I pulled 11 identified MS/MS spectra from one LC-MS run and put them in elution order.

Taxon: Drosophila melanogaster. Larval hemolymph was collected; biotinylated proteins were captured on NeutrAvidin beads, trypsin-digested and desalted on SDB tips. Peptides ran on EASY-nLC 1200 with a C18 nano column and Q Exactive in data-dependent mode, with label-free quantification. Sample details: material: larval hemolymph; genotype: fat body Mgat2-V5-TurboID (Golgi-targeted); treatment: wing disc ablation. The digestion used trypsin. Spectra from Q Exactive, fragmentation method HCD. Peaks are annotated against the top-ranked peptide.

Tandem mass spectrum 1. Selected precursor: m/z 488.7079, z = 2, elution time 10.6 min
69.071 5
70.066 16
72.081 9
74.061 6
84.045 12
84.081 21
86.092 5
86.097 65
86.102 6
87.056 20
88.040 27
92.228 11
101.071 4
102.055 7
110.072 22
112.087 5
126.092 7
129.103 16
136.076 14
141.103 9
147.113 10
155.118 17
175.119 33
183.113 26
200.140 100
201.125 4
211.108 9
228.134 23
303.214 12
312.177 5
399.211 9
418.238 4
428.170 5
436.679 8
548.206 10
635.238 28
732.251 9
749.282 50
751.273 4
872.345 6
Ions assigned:
m/z 200.140: a2
m/z 86.097: L/I immonium
m/z 749.282: y6
m/z 175.119: y1
m/z 635.238: y5
m/z 228.134: b2
m/z 110.072: H immonium
m/z 87.056: a1
m/z 548.206: y4
m/z 732.251: y6-NH3
m/z 211.108: b2-NH3
m/z 399.211: y3
m/z 312.177: y2
m/z 112.087: R-NH3 immonium
Best candidate: NLNSC[+45.9877]SHR [fairly high]

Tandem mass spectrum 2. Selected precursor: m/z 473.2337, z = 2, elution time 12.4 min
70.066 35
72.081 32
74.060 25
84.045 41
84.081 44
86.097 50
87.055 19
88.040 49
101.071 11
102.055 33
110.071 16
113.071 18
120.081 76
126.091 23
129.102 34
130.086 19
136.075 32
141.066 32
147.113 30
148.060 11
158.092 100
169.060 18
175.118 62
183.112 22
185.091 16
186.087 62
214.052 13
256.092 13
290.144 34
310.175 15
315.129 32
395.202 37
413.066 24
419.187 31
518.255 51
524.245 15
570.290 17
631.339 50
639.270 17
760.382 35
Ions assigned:
m/z 158.092: a2
m/z 175.118: y1
m/z 186.087: b2
m/z 518.255: y4
m/z 631.339: y5
m/z 86.097: L/I immonium
m/z 88.040: D immonium
m/z 84.045: E-H2O immonium
m/z 760.382: y6
m/z 290.144: y2
m/z 102.055: E immonium
m/z 315.129: b3
m/z 72.081: V immonium
m/z 419.187: y3
m/z 87.055: a1
m/z 169.060: b2-NH3
Best candidate: NAELVEDR [high]

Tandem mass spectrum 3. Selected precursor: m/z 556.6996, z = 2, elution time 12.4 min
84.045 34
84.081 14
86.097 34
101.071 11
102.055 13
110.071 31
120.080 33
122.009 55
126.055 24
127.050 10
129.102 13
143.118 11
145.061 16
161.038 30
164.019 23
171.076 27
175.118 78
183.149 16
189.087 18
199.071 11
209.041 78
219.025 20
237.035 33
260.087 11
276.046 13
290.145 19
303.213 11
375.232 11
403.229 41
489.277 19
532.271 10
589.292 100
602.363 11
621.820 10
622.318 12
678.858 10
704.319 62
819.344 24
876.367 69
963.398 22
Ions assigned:
m/z 589.292: y5
m/z 209.041: a2
m/z 175.118: y1
m/z 876.367: y8
m/z 704.319: y6
m/z 122.009: a1
m/z 403.229: y3
m/z 84.045: E-H2O immonium
m/z 86.097: L/I immonium
m/z 237.035: b2
m/z 819.344: y7
m/z 963.398: y9
m/z 219.025: b2-H2O
m/z 290.145: y2
m/z 145.061: SG internal
m/z 276.046: b3-H2O
m/z 102.055: E immonium
m/z 260.087: SGD internal
m/z 532.271: y4
m/z 127.050: SG-H2O internal
Best candidate: C[+45.9877]SGDDGELDR [fairly high]

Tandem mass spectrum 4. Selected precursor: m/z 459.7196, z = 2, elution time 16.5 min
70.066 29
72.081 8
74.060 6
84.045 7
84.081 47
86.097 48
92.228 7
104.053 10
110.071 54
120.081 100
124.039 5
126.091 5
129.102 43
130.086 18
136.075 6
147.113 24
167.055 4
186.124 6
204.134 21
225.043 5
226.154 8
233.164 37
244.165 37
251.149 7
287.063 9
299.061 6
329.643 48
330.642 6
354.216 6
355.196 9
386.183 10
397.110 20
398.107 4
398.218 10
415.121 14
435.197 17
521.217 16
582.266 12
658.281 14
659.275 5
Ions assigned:
m/z 120.081: F immonium
m/z 110.071: H immonium
m/z 86.097: L/I immonium
m/z 329.643: y5++
m/z 84.081: K-NH3 immonium
m/z 129.102: y1-H2O
m/z 244.165: y2
m/z 233.164: a2
m/z 70.066: P immonium
m/z 147.113: y1
m/z 130.086: y1-NH3
m/z 521.217: y4
m/z 658.281: y5
m/z 415.121: HC[+45.9877]Q internal
m/z 386.183: y6++
m/z 398.218: b3
m/z 355.196: y3-NH3
m/z 287.063: HC[+45.9877] internal
m/z 226.154: y2-H2O
m/z 84.045: Q-NH3 immonium
m/z 251.149: LH internal
Best candidate: FLHC[+45.9877]QPK [fairly high]

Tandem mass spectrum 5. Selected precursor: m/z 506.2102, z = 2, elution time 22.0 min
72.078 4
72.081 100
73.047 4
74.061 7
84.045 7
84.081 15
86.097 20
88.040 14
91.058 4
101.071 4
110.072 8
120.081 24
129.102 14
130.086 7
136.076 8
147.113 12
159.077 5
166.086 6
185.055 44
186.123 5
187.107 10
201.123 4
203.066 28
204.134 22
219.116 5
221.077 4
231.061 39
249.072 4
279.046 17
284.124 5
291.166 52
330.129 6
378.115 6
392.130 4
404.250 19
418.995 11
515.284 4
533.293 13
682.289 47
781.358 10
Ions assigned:
m/z 72.081: V immonium
m/z 291.166: y3
m/z 682.289: y6
m/z 231.061: b2
m/z 203.066: a2
m/z 204.134: y2
m/z 86.097: L/I immonium
m/z 404.250: y4
m/z 279.046: C[+45.9877]E internal
m/z 84.081: K-NH3 immonium
m/z 129.102: y1-H2O
m/z 88.040: a1
m/z 533.293: y5
m/z 147.113: y1
m/z 187.107: y2-NH3
m/z 781.358: y7
m/z 84.045: E-H2O immonium
m/z 130.086: y1-NH3
m/z 378.115: VC[+45.9877]E internal
m/z 330.129: b3
m/z 186.123: y2-H2O
m/z 221.077: VC[+45.9877]-CO internal
m/z 201.123: IS internal
m/z 515.284: y5-H2O
m/z 249.072: VC[+45.9877] internal
m/z 392.130: C[+45.9877]EI internal
Best candidate: DDVC[+45.9877]EISGK [fairly high]

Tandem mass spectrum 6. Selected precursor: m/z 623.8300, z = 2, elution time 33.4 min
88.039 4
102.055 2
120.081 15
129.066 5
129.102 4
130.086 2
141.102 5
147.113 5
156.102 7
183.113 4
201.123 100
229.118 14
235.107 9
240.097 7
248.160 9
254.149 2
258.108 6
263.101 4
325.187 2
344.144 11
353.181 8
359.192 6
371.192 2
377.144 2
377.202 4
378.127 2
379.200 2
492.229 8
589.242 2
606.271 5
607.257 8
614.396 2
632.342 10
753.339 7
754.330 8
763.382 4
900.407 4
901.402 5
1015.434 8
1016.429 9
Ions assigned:
m/z 632.342: y6
m/z 353.181: b3-H2O
m/z 240.097: b2-H2O
m/z 258.108: b2
m/z 147.113: y1
m/z 129.102: y1-H2O
m/z 763.382: y7
m/z 130.086: y1-NH3
m/z 102.055: a1
m/z 379.200: y3
m/z 371.192: b3
Best candidate: EQLLMPGVTMK [fairly high]
Likely also present: DIDFFNDETK, 2+, precursor 622.28. Ions: b2 229.118, y2 248.160, b3 344.144, y3 377.202, y4 492.229, y5 606.271, y6 753.339, y7 900.407, y8 1015.434

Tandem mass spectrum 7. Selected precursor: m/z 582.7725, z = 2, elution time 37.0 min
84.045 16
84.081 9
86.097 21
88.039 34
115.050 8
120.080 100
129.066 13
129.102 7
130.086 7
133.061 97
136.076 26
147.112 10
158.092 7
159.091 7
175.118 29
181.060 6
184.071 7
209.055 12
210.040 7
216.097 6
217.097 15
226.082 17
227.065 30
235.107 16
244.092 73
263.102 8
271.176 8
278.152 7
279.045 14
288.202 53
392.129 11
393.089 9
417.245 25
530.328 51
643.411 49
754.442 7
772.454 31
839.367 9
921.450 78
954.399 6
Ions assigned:
m/z 921.450: y7
m/z 244.092: b2
m/z 288.202: y2
m/z 530.328: y4
m/z 643.411: y5
m/z 88.039: a1
m/z 772.454: y6
m/z 227.065: b2-NH3
m/z 175.118: y1
m/z 417.245: y3
m/z 86.097: L/I immonium
m/z 226.082: b2-H2O
m/z 84.045: E-H2O immonium
m/z 279.045: C[+45.9877]E internal
m/z 392.129: C[+45.9877]EI internal
m/z 393.089: b3
m/z 271.176: y2-NH3
m/z 158.092: y1-NH3
m/z 754.442: y6-H2O
m/z 216.097: a2
Best candidate: DQC[+45.9877]EIIELR [fairly high]

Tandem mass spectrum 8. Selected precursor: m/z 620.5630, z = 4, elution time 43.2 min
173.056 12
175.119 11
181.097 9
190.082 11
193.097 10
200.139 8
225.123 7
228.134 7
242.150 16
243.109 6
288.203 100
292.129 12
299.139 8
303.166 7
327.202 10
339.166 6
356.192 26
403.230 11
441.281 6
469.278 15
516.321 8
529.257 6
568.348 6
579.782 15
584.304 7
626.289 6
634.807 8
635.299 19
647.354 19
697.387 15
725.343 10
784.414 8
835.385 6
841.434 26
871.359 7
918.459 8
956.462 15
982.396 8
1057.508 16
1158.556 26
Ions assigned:
m/z 288.203: y2
m/z 356.192: b3
m/z 841.434: y7
m/z 1158.556: y10
m/z 635.299: y11-NH3++
m/z 647.354: y5
m/z 1057.508: y9
m/z 242.150: b2
m/z 579.782: y10++
m/z 956.462: y8
m/z 469.278: b4
m/z 697.387: b6
m/z 173.056: DG internal
m/z 292.129: YQ internal
m/z 175.119: y1
m/z 403.230: y3
m/z 725.343: y12++
m/z 327.202: NIV internal
m/z 200.139: NI-CO internal
m/z 784.414: y6
m/z 634.807: y11-H2O++
m/z 228.134: NI internal
m/z 225.123: b2-NH3
m/z 441.281: a4
m/z 243.109: QN internal
m/z 529.257: y9++
m/z 568.348: b5
m/z 339.166: b3-NH3
m/z 835.385: y14++
Best candidate: IQNIVELGYYQTTDGHMIDLR [high]

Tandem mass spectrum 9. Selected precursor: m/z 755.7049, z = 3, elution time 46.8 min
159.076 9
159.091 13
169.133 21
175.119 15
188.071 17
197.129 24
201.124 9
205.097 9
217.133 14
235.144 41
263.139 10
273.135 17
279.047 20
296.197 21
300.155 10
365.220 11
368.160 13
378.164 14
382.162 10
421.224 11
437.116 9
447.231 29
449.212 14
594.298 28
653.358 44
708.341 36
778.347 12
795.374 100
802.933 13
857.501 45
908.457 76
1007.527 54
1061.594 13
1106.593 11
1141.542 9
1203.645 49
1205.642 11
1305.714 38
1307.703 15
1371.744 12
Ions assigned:
m/z 795.374: y7
m/z 908.457: y8
m/z 1007.527: y9
m/z 1203.645: y11
m/z 708.341: y6
m/z 447.231: y4
m/z 594.298: y5
m/z 197.129: PV internal
m/z 296.197: PVV internal
m/z 169.133: PV-CO internal
m/z 279.047: C[+45.9877]E internal
m/z 175.119: y1
m/z 778.347: y7-NH3
m/z 1371.744: y13
m/z 1106.593: y10
m/z 365.220: PAPV internal
m/z 201.124: LS internal
m/z 205.097: FG internal
m/z 437.116: b4
m/z 159.076: b2
Best candidate: GTC[+45.9877]ELSIGSPAPVVISNFGSQR [fairly high]

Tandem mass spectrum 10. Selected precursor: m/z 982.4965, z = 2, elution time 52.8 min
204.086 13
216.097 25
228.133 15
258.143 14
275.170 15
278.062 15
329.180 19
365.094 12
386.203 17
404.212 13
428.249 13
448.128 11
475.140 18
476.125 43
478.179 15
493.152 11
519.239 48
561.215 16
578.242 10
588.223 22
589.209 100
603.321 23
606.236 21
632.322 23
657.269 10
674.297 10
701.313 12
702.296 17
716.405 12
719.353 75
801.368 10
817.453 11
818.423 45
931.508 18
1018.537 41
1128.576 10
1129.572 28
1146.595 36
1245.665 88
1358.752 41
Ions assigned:
m/z 589.209: b5-NH3
m/z 1245.665: y11
m/z 719.353: y6
m/z 519.239: y4
m/z 818.423: y7
m/z 476.125: b4-NH3
m/z 1358.752: y12
m/z 1018.537: y9
m/z 1146.595: y10
m/z 1129.572: y10-NH3
m/z 216.097: TN internal
m/z 632.322: y5
m/z 588.223: b5-H2O
m/z 606.236: b5
m/z 329.180: TNL internal
m/z 931.508: y8
m/z 475.140: b4-H2O
m/z 386.203: y3-H2O
m/z 702.296: b6-NH3
m/z 478.179: C[+45.9877]TNL internal
m/z 275.170: y2
m/z 278.062: b2
m/z 228.133: NL internal
m/z 258.143: y2-NH3
m/z 404.212: y3
m/z 428.249: IVQS internal
m/z 701.313: b6-H2O
m/z 365.094: C[+45.9877]TN internal
m/z 493.152: b4
m/z 578.242: a5
m/z 801.368: b7-NH3
Best candidate: QC[+45.9877]TNLIVQSIVSIDEQK [fairly high]

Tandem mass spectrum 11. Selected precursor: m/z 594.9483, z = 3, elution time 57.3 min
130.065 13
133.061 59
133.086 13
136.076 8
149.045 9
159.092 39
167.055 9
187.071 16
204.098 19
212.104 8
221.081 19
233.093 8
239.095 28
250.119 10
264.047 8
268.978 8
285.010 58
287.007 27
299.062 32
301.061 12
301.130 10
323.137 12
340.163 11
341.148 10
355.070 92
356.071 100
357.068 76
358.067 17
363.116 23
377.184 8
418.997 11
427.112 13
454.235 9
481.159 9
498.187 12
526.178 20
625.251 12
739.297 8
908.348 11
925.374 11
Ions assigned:
m/z 133.061: y1
m/z 159.092: W immonium
m/z 363.116: b3
m/z 526.178: b4
m/z 221.081: a2
m/z 204.098: y2
m/z 187.071: y2-NH3
m/z 427.112: C[+45.9877]NY internal
m/z 498.187: a4
m/z 625.251: b5
m/z 925.374: b7
m/z 908.348: b7-NH3
m/z 136.076: Y immonium
m/z 377.184: NYV internal
m/z 739.297: b6
Best candidate: VC[+45.9877]NYVNWIQQTIAAN [fairly high]